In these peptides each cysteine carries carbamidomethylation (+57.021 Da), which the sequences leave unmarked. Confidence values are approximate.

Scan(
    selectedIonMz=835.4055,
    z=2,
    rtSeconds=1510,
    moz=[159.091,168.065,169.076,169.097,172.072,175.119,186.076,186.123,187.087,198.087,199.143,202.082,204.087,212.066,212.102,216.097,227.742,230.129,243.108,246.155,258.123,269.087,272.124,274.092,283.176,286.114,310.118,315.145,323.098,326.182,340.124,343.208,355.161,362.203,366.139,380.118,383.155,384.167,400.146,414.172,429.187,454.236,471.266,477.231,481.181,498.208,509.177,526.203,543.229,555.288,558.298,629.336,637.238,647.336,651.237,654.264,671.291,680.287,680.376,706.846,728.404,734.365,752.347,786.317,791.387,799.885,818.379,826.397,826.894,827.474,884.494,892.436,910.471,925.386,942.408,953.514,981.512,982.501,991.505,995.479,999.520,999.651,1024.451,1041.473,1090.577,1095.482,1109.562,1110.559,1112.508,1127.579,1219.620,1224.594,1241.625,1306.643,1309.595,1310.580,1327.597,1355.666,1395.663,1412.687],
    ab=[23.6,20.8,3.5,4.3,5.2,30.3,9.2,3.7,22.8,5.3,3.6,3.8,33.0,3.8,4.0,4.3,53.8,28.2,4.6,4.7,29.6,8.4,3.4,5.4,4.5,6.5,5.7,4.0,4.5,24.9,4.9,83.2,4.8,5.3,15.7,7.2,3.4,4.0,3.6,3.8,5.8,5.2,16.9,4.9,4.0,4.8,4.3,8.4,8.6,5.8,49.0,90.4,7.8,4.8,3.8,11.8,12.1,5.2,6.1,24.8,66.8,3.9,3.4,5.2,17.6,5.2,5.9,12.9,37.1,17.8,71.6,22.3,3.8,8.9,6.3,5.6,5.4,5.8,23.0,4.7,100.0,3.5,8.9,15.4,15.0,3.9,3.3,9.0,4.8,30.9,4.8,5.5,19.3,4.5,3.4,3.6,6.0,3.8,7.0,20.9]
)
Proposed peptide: AWGNNQDGVVASQPAR
Probability: 0.99
Alternative assignments: none found
Modified residues: none
Chemical formula: C70H108N24O24
Calculated monoisotopic mass: 1668.7968 Da
Share of listed intensity explained: 71%
Cleavages seen: 15 of 15
Peak annotations:
y1 175.119
y2 246.155
y3 343.208
y4 471.266
y5 558.298
y6 629.336
y7 728.404
y8 827.474
y9 884.494
y10 999.520
y11 1127.579
y12 1241.625
y13 1355.666
y14 1412.687
y14^2+ 706.846
y15^2+ 799.885
b2 258.123
b3 315.145
b4 429.187
b5 543.229
b6 671.291
b7 786.317
b9 942.408
b10 1041.473
b11 1112.508
b13 1327.597
y3-NH3 326.182
y4-NH3 454.236
y10-H2O 981.512
y10-NH3 982.501
y11-H2O 1109.562
y11-NH3 1110.559
y11-H2O^2+ 555.288
y12-NH3 1224.594
y14-NH3 1395.663
b5-NH3 526.203
b6-NH3 654.264
b9-NH3 925.386
b10-NH3 1024.451
b11-NH3 1095.482
b13-H2O 1309.595
b13-NH3 1310.580
a2 230.129
precursor-H2O^2+ 826.397
precursor-NH3^2+ 826.894
internal PA 169.097
internal GN 172.072
internal SQ-H2O 198.087
internal VV 199.143
internal SQ 216.097
internal NQ 243.108
internal DGV 272.124
internal GNN 286.114
internal GNNQ 414.172
immonium W 159.091

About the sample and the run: The protease used was trypsin. Acquired with HCD fragmentation.